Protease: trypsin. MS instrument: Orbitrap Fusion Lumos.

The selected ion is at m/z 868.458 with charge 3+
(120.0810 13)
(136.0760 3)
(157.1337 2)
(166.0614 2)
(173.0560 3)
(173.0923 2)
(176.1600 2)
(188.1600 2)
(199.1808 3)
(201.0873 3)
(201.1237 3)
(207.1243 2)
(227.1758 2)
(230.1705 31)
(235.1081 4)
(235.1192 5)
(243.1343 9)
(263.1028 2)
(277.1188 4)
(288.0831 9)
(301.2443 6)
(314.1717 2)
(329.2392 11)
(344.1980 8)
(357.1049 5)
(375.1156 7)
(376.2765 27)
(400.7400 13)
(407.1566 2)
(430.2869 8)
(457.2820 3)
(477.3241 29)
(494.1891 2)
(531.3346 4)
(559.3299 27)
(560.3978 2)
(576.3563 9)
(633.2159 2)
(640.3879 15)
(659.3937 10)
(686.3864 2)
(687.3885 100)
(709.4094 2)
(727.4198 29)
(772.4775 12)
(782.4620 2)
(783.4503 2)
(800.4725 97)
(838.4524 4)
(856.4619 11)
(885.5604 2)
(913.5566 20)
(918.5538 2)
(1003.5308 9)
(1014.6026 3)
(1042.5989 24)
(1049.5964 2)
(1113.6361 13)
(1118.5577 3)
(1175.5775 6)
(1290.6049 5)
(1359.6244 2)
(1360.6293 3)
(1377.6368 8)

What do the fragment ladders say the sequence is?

Precursor neutral mass is 2602.352 Da (m/z 868.458, charge state 3+).

Reading from the C-terminal end, the y series starts at water plus a proton (19.018):
y1 376.2765: +357.2587 = K(+229.16)
y2 477.3241: +101.0476 = T
y3 640.3879: +163.0638 = Y
y4 727.4198: +87.0319 = S
y5 856.4619: +129.0421 = E
y6 1003.5308: +147.0689 = F
y7 1118.5577: +115.0269 = D
y8 1175.5775: +57.0198 = G
y9 1290.6049: +115.0274 = a mass that would fit D
y10 1377.6368: +87.0319 = S
From the final y ion to the full peptide (MH+): 1225.72 = a gap, not read here

For the b series, read from the N-terminus and start from a proton (1.007):
b1 329.2392: +328.2319 = V with the terminal +229.16
b2 430.2869: +101.0477 = T
b3 559.3299: +129.0430 = E
b4 687.3885: +128.0586 = Q
b5 800.4725: +113.0840 = L/I
b6 913.5566: +113.0841 = L/I
b7 1042.5989: +129.0423 = E
b8 1113.6361: +71.0372 = A

Joining the ladders at b 1113.6361 and y 1377.6368: 113.09 = L/I

Putting the steps together: [TMT6plex]-VTEQLLEALS[115.0274]GDFESYTK[TMT6plex]. This is not a full sequence. Read L as L or I.

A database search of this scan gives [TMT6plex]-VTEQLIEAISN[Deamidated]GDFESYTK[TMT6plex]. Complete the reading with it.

115.0274 Da is N[Deamidated], whose residues add up to 115.027.
The peptide's calculated mass is 2602.342 Da.

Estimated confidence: 99%
Ion assignments: imm. F 120.0810, imm. Y 136.0760, int N[Deamidated]G 173.0560, int EA-CO 173.0923, int LI-CO 199.1808, int EA 201.0873, int IS 201.1237, int LI 227.1758, intact tag 230.1705, int DF-CO 235.1081, int IE 243.1343, int DF 263.1028, int FE 277.1188, int N[Deamidated]GD 288.0831, a1 301.2443, int IEA 314.1717, b1 329.2392, int SN[Deamidated]GD 375.1156, y1 376.2765, b2 430.2869, y2 477.3241, a3 531.3346, b3 559.3299, y3 640.3879, a4 659.3937, b4 687.3885, y4-H2O 709.4094, y4 727.4198, a5 772.4775, b5-H2O 782.4620, b5-NH3 783.4503, b5 800.4725, y5-H2O 838.4524, y5 856.4619, a6 885.5604, b6 913.5566, y6 1003.5308, a7 1014.6026, b7 1042.5989, b8 1113.6361, y7 1118.5577, y8 1175.5775, y9 1290.6049, y10-H2O 1359.6244, y10-H2O M+1 1360.6293, y10 1377.6368